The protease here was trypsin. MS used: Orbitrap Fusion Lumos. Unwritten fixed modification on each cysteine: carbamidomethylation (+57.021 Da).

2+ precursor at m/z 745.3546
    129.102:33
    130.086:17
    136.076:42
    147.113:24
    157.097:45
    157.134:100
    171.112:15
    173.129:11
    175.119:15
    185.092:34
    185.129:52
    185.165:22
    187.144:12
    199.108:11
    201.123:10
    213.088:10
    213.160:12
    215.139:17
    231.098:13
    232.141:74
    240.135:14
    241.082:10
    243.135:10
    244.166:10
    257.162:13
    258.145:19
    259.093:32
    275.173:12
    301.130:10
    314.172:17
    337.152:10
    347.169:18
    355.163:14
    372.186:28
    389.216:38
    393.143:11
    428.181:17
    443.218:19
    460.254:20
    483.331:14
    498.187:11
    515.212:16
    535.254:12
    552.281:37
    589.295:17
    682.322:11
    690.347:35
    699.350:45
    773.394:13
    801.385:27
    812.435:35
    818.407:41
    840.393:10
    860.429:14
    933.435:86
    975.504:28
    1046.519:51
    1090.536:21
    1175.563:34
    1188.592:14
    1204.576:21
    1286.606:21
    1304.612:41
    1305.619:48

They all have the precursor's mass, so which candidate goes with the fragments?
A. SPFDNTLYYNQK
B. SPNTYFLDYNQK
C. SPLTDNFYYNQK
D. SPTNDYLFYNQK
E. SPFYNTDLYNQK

Final answer: D, SPTNDYLFYNQK. Matched b and y ions by option: 6 for A, 7 for B, 6 for C, 12 for D and 6 for E.

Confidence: confident, 99%
Assigned peaks: 147.113: y1; 275.173: y2; 389.216: y3; 552.281: y4; 699.350: y5; 812.435: y6; 975.504: y7; 1090.536: y8; 1204.576: y9; 1305.619: y10; 185.092: b2; 515.212: b5; 129.102: y1-18; 130.086: y1-17; 257.162: y2-18; 372.186: y3-17; 535.254: y4-17; 682.322: y5-17; 498.187: b5-17; 157.097: a2; 258.145: a3; 393.143: int NDY; 428.181: int PTND; 136.076: immonium Y